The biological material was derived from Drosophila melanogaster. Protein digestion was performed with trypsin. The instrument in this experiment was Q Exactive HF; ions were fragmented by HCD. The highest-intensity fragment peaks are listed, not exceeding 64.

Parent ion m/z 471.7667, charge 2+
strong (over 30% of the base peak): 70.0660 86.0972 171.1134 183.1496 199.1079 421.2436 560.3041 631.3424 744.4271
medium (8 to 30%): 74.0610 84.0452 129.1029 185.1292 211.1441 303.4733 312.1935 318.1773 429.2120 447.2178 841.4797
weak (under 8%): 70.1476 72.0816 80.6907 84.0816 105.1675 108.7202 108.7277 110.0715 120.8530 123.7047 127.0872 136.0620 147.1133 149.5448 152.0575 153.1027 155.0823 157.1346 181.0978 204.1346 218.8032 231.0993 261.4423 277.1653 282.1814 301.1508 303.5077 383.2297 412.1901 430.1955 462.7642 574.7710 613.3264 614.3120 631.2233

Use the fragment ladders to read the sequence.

Given a precursor m/z of 471.7667 and a charge of 2+, the neutral mass equals 941.519 Da.

Here is the y series, read from the C-terminus and starting from water plus a proton (19.018):
y1 147.1133: +128.0955 = K
y2 204.1346: +57.0213 = G
y3 318.1773: +114.0427 = N
y4 447.2178: +129.0405 = E
y5 560.3041: +113.0863 = L/I
y6 631.3424: +71.0383 = A
y7 744.4271: +113.0847 = L/I
y8 841.4797: +97.0526 = P
The whole peptide (MH+) lies 101.05 above the last y ion, matching T

We read the b series from the N-terminus, starting from a proton (1.007):
b2 199.1079: +198.1006 = a mass that would fit P + T
b3 312.1935: +113.0856 = L/I
b4 383.2297: +71.0362 = A

Matched peptide: TPIALENGK. Calculated mass: 941.518 Da. The masses do not tell L from I, so that choice is not read from the ladders.

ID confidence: 99%
Fragment matches: {"70.07": "immonium P", "74.06": "a1", "84.05": "immonium E-H2O", "84.08": "immonium K-NH3", "86.10": "immonium L/I", "129.10": "y1-H2O", "147.11": "y1", "157.13": "int IA-CO", "171.11": "a2", "181.10": "b2-H2O", "183.15": "int PI-CO", "185.13": "int IA", "199.11": "b2", "204.13": "y2", "211.14": "int PI", "282.18": "int PIA", "301.15": "y3-NH3", "312.19": "b3", "318.18": "y3", "383.23": "b4", "421.24": "y8++", "429.21": "y4-H2O", "430.20": "y4-NH3", "447.22": "y4", "462.76": "p-H2O++", "560.30": "y5", "613.33": "y6-H2O", "614.31": "y6-NH3", "631.34": "y6", "744.43": "y7", "841.48": "y8"}